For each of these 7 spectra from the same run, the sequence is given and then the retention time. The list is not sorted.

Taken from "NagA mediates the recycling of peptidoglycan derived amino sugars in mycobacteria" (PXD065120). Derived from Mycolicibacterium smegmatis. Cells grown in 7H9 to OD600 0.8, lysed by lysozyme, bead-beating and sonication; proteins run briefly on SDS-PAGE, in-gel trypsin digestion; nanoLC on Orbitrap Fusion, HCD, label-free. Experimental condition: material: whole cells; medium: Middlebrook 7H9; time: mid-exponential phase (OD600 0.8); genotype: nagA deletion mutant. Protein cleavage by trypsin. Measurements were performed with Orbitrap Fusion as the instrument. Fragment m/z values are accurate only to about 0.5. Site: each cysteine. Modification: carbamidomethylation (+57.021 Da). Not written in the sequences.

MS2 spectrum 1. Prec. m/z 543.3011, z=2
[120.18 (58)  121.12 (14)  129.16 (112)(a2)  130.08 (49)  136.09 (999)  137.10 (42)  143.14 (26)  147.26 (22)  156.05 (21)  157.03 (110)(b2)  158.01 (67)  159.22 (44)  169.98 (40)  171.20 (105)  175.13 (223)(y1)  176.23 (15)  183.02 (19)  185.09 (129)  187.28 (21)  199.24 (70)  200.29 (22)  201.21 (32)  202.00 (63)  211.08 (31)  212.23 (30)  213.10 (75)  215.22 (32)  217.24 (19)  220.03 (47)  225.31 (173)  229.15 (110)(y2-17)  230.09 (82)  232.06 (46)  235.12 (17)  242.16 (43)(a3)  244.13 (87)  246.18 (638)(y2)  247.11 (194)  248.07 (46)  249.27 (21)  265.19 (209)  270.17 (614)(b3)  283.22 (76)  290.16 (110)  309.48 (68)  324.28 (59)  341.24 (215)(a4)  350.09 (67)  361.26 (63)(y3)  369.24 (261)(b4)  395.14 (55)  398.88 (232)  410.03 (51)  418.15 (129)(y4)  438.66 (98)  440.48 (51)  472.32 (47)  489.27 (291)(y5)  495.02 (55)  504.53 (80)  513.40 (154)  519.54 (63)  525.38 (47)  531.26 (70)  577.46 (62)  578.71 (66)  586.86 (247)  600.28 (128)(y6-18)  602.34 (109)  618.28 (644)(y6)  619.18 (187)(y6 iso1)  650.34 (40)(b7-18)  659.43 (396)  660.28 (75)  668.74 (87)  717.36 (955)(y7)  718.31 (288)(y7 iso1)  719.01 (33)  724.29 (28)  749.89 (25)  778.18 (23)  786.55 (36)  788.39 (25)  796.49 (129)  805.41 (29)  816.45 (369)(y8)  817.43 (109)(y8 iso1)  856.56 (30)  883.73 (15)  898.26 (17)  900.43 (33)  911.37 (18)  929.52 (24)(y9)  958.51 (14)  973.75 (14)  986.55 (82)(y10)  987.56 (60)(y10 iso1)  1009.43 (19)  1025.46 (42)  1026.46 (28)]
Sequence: VGLVVEAGDAR (very high)
RT: 39.5 min

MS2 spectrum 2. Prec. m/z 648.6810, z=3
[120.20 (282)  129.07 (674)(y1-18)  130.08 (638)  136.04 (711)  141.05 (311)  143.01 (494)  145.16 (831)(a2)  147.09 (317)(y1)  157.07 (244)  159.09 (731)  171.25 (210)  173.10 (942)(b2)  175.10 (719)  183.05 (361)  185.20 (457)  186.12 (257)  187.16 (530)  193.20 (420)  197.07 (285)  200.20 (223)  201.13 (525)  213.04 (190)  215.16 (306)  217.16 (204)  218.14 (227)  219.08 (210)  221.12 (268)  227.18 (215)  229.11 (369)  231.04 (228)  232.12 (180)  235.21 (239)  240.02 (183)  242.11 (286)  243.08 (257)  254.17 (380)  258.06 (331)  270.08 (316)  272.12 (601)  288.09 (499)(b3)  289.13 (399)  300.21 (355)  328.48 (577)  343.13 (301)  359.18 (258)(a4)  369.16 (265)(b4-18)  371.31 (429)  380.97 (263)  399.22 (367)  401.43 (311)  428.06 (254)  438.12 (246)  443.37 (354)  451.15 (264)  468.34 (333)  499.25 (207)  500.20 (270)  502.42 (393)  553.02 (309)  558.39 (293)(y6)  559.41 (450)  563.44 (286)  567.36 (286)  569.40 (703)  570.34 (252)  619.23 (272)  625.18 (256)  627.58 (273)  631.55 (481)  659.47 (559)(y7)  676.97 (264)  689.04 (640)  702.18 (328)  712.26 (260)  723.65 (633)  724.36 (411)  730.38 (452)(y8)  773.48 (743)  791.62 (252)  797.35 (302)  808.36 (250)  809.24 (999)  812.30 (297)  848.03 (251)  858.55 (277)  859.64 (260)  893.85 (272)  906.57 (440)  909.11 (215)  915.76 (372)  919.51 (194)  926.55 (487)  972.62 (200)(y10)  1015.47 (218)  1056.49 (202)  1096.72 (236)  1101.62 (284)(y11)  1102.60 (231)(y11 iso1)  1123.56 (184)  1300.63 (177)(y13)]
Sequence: TADVDAAAKEIEATGGAIIK (very high)
RT: 77.4 min

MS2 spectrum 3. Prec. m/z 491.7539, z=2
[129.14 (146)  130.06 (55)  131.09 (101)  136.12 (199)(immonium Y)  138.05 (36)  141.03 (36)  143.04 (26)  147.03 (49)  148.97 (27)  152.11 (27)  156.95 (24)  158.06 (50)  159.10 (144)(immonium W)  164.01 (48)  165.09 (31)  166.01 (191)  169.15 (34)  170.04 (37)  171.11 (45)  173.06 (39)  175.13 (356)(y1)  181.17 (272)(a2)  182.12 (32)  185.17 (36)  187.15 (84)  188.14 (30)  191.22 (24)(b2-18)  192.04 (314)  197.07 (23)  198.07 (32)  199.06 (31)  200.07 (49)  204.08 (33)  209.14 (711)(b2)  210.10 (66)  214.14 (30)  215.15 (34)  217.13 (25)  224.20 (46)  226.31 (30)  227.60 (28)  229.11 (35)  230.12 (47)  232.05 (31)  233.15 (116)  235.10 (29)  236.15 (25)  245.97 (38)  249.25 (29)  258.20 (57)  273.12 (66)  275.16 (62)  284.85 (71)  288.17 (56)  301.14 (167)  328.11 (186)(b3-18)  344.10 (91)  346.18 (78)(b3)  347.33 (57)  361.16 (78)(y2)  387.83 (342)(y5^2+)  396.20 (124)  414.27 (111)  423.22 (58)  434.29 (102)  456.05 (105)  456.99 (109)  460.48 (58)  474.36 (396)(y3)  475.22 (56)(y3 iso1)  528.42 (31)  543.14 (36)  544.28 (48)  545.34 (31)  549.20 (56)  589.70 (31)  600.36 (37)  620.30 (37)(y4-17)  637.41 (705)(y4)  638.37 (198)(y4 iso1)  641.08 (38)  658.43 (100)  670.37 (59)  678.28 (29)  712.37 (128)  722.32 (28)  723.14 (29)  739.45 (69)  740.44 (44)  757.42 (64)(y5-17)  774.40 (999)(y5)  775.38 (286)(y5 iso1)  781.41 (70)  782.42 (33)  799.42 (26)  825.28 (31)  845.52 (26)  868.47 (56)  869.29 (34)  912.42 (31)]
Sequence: AHHYLWR (very high)
RT: 25.7 min

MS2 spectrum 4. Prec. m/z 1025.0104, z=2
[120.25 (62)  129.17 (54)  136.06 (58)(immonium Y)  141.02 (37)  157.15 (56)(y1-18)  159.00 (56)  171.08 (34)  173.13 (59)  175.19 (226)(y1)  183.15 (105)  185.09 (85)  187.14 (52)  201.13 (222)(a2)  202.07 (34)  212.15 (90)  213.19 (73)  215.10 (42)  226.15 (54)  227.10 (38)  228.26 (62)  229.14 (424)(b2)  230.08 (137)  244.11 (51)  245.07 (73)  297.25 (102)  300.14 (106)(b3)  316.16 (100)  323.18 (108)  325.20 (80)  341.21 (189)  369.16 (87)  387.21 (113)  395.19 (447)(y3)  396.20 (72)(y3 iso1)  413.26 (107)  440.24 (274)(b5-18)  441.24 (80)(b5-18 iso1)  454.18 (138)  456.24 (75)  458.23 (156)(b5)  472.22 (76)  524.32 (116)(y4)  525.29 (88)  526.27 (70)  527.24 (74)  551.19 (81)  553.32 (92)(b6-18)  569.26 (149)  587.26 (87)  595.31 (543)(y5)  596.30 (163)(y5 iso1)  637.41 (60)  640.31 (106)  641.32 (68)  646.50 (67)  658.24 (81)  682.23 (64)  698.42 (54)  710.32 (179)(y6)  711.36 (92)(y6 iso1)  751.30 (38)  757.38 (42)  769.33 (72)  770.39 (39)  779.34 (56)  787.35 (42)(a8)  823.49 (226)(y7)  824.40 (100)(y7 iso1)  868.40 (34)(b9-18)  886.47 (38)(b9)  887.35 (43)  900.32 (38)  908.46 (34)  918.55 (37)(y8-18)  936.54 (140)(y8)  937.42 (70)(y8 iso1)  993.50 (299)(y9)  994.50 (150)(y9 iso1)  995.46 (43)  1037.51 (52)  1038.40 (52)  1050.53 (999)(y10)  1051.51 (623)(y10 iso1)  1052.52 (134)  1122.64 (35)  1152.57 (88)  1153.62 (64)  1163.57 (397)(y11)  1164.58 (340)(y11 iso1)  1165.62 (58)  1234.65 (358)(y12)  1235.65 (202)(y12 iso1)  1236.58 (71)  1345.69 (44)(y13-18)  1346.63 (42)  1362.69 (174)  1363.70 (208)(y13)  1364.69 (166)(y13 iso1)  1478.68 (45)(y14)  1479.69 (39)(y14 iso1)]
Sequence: VEAGTLDEALGGLLDAEGYR (very high)
RT: 105.0 min

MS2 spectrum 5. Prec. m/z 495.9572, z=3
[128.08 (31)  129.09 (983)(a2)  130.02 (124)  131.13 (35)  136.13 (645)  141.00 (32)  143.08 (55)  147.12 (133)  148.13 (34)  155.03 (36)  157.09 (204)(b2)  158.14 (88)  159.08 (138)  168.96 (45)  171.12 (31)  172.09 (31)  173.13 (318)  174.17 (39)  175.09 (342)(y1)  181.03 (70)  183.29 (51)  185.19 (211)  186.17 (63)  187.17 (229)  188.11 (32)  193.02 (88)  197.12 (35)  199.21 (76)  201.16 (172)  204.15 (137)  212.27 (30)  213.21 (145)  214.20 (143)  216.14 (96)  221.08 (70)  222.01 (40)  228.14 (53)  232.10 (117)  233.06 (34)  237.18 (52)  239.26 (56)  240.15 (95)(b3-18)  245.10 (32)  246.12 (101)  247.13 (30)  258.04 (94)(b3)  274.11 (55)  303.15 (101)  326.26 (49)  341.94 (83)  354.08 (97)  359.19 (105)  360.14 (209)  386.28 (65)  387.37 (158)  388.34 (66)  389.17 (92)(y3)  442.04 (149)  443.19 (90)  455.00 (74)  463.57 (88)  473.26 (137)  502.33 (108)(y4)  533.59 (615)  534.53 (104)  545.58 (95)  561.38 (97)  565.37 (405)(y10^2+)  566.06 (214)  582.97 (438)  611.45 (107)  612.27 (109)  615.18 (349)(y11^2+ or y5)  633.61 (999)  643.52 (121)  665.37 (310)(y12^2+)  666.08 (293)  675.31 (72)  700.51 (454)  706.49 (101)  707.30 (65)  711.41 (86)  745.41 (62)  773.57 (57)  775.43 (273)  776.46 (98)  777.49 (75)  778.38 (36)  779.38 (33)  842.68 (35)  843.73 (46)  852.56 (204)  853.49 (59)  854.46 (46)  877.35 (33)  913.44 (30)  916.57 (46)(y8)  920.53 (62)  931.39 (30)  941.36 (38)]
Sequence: GVTVGRPM[Oxidation]GLLLTR (very high)
RT: 46.2 min

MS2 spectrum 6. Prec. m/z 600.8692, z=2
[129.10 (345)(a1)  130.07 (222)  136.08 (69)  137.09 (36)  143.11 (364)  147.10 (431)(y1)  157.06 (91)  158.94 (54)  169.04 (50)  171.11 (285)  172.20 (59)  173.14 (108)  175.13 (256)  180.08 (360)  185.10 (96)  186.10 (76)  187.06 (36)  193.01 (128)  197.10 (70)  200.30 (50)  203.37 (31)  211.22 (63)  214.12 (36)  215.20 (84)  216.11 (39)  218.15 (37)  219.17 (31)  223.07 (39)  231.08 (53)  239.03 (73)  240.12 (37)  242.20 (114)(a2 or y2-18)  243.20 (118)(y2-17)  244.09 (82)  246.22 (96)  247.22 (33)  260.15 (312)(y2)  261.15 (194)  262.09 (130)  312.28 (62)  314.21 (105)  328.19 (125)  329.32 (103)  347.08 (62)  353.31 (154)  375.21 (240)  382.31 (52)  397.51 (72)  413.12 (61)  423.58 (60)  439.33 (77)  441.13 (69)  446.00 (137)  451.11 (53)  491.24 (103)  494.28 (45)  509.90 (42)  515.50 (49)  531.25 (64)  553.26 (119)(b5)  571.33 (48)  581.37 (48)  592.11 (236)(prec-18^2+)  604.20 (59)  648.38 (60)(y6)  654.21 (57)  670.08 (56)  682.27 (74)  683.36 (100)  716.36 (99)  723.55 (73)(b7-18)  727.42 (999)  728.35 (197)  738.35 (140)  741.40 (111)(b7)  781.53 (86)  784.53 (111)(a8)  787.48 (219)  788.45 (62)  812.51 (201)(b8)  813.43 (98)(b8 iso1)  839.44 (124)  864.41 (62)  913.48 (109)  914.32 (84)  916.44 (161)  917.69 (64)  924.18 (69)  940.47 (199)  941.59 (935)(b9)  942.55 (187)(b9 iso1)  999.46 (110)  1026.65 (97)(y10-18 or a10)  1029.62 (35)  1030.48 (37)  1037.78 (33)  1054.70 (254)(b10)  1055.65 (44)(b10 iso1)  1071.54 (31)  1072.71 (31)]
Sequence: RLLGLTSAELK (very high)
RT: 42.7 min

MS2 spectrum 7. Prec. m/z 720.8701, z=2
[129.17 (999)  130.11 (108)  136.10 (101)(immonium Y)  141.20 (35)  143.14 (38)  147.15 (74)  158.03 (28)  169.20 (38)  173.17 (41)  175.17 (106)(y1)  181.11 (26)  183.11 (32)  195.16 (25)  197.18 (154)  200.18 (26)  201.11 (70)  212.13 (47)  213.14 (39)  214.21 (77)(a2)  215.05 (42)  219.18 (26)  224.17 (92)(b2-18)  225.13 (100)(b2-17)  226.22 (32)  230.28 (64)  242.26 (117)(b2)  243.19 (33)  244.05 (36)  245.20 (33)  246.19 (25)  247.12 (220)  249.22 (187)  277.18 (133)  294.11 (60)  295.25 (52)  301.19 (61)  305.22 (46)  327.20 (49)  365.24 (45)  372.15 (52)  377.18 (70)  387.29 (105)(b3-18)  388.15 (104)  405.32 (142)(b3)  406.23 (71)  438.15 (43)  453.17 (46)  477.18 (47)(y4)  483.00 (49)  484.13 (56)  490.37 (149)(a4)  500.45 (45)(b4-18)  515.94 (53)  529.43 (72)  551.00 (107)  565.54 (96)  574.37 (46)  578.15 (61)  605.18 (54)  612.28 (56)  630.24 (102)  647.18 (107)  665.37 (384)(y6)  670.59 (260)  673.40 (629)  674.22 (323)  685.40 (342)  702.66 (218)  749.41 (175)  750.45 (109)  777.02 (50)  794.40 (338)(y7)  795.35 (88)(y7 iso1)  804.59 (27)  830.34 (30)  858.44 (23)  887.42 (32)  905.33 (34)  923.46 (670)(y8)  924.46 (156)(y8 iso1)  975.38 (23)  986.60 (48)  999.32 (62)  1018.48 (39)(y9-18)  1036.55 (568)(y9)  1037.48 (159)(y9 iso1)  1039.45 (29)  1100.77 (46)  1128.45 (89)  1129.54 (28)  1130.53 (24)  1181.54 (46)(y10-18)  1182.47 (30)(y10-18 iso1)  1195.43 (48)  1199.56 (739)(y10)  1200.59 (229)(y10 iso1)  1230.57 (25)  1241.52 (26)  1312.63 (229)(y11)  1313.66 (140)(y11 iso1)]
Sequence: KLYIEESTTNSR (very high)
RT: 26.6 min